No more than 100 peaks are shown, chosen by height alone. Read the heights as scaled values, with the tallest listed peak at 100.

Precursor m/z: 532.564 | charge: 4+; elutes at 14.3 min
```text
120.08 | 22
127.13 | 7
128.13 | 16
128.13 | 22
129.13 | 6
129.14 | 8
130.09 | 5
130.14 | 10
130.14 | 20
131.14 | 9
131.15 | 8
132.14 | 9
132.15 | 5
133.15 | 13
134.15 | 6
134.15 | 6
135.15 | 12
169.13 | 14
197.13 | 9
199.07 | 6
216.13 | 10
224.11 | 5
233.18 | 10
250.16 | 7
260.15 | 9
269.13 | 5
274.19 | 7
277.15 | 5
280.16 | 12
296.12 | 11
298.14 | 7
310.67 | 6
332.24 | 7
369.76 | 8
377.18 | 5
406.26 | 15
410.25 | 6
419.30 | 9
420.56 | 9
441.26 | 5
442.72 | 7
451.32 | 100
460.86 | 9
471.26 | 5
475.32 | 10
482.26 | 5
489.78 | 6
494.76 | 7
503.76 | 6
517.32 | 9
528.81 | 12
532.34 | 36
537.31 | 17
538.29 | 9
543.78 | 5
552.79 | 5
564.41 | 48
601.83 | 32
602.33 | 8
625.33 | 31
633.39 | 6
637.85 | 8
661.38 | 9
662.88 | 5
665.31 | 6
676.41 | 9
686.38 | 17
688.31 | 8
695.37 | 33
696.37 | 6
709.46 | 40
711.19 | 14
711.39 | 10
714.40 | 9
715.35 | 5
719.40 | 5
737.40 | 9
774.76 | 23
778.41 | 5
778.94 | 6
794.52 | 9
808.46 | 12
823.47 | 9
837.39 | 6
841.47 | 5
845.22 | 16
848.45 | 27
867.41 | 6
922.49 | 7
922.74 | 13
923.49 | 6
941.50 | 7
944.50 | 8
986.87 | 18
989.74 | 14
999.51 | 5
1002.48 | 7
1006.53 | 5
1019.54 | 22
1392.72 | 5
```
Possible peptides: {"[TMTpro]-TMTGLDTPVLMVIK[TMTpro]": "near certain"}
Modified residues: a TMTpro tag on the N-terminus and a TMTpro tag on K14
Calculated mass: 2126.2340 Da
Share of listed intensity explained: 35%
Backbone bonds with an ion: 8 of 13
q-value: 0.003
Protein match: Oxidation resistance protein 1 (OXR1, Q8N573)
Residues: 755-768
Precursor neutral mass: 2126.227 Da
Peak assignments:
mz,ion
127.13,reporter ion
128.13,reporter ion
128.13,reporter ion
129.13,reporter ion
129.14,reporter ion
130.14,reporter ion
130.14,reporter ion
131.14,reporter ion
131.15,reporter ion
132.14,reporter ion
132.15,reporter ion
133.15,reporter ion
134.15,reporter ion
134.15,reporter ion
135.15,reporter ion
332.24,y(3)²⁺
406.26,b(1)
441.26,int PVLM
451.32,y(1)
537.31,b(2)
564.41,y(2)
695.37,b(4)
696.37,b(4)+i
794.52,y(4)
808.46,b(5)
1006.53,b(7)-H2O

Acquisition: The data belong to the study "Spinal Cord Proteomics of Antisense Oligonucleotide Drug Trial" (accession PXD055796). Taxon: Homo sapiens. Sample conditions: run type: fraction series; material: spinal cord tissue; extract: high-pH reversed-phase peptide fraction; fraction: 28. The digestion used trypsin. Spectra were acquired by HCD fragmentation; the instrument was Orbitrap Astral.